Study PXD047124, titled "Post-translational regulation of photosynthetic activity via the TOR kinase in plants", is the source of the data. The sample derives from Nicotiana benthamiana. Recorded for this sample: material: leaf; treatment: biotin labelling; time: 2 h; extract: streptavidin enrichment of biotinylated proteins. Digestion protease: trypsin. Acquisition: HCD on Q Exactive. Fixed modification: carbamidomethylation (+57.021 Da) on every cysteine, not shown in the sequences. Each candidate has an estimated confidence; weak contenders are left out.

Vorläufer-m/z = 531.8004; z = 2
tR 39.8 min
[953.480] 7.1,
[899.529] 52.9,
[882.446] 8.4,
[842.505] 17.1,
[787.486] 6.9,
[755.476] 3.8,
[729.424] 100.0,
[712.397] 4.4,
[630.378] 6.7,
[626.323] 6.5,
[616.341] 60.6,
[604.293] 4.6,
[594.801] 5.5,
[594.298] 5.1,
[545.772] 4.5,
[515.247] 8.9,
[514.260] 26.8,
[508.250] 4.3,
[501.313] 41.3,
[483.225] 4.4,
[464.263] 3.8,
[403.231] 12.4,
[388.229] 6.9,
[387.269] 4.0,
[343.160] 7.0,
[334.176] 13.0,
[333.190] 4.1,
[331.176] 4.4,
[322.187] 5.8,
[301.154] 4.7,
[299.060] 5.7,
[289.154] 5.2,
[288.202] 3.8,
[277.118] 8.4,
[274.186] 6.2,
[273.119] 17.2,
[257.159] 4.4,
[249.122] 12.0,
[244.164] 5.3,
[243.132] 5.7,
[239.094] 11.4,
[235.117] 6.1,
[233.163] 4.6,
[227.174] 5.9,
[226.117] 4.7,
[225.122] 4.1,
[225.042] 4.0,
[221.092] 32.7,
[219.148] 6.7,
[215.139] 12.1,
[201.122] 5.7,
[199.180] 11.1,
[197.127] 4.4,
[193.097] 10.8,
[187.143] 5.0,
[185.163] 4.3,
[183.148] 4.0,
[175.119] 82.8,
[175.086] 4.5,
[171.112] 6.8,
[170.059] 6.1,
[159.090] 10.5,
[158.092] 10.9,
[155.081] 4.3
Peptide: YGILDNLVR
ID confidence: high, 99%
PTMs: none | Monoisotopic mass: 1061.5869 Da | Precursor error: -0.7 ppm | Bonds covered: 8 of 8 | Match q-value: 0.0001 | Stretches of unproven order: none
Fragment ions: 175.119 = y1, 274.186 = y2, 387.269 = y3, 501.313 = y4, 616.341 = y5, 729.424 = y6, 842.505 = y7, 899.529 = y8, 221.092 = b2, 334.176 = b3, 158.092 = y1-NH3, 257.159 = y2-NH3, 712.397 = y6-NH3, 193.097 = a2, 171.112 = internal-GI, 199.180 = internal-IL-CO, 227.174 = internal-IL, 343.160 = internal-LDN